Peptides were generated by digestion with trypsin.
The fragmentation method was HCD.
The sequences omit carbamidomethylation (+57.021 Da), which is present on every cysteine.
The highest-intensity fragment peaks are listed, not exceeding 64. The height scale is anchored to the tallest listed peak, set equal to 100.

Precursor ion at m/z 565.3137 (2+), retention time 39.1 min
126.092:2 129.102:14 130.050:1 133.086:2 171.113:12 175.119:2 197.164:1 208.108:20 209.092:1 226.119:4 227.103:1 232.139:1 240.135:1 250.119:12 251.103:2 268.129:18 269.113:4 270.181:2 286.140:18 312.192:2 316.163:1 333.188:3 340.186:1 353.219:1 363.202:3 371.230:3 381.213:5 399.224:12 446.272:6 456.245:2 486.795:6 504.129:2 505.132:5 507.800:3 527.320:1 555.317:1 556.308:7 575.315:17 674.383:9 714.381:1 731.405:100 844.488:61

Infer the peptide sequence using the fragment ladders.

A precursor at m/z 565.3137 with charge 2+ means a neutral mass of 1128.613 Da.

We read the y series from the C-terminus, starting from water plus a proton (19.018):
y1 175.119: +156.101 = R
y2 232.139: +57.020 = G
y3 333.188: +101.049 = T
y4 446.272: +113.084 = L/I
y5 575.315: +129.043 = E
y6 674.383: +99.068 = V
y7 731.405: +57.022 = G
y8 844.488: +113.083 = L/I
Delta (MH+ - last y): 285.13 = a gap that may be E + R, or V + W (this step gives no order)

b series, reading in from the N-terminus, initial value a proton (1.007):
b2 286.140: +285.133 = a gap that may be E + R, or V + W (this step gives no order)
b3 399.224: +113.084 = L/I
b4 456.245: +57.021 = G
b5 555.317: +99.072 = V

Partial sequence: <gap 285.133>LGVELTGR. I and L are not distinguished.

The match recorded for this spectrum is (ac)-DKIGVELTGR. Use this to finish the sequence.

285.133: (ac)-DK, 285.132 by calculation
Its calculated mass is 1128.614 Da, and the precursor gives 1128.613.

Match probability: 0.99
Peak labels:
a1	130.050
int IG	171.113
y1	175.119
y2	232.139
b2-H2O	268.129
b2-NH3	269.113
int IGV	270.181
b2	286.140
y3-NH3	316.163
y3	333.188
a3	371.230
b3-H2O	381.213
b3	399.224
y4	446.272
b4	456.245
y9²⁺	486.795
a5	527.320
b5	555.317
parent-H2O²⁺	556.308
y5	575.315
y6	674.383
y7-NH3	714.381
y7	731.405
y8	844.488